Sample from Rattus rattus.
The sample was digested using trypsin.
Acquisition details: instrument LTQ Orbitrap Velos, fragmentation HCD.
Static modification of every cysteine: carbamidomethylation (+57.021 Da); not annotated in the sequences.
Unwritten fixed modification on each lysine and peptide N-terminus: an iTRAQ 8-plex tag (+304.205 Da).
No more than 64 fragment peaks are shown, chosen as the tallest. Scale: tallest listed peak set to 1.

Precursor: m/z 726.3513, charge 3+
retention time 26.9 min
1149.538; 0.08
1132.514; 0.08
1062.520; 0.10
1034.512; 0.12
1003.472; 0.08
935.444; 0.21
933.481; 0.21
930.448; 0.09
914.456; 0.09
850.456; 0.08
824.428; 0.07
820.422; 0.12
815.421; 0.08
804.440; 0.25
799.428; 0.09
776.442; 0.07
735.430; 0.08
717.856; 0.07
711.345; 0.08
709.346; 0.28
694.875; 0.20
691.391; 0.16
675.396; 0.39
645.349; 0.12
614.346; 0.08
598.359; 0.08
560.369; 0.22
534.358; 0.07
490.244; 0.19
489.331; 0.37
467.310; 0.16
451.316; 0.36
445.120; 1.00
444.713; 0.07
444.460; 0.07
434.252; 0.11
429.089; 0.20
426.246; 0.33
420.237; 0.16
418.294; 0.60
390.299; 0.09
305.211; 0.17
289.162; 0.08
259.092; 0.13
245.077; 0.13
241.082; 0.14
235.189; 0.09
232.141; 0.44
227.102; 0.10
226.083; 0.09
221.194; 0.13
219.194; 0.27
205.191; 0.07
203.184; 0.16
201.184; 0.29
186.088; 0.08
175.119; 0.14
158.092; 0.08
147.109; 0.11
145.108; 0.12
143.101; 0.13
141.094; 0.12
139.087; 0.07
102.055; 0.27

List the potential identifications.
LAADEEENADSNM(diox)K (confidence 0.90)

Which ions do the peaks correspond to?
451.316 is y_1 | 614.346 is y_2 | 815.421 is y_4 | 930.448 is y_5 | 418.294 is b_1 | 489.331 is b_2 | 560.369 is b_3 | 675.396 is b_4 | 804.440 is b_5 | 933.481 is b_6 | 1062.520 is b_7 | 390.299 is a_1 | 776.442 is a_5 | 102.055 is immonium E | 305.211 is whole tag

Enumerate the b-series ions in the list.
b1, b2, b3, b4, b5, b6 and b7.

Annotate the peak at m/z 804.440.
At m/z 804.440 the ion is b_5, which denotes the first 5 residues (LAADE), charge 1+.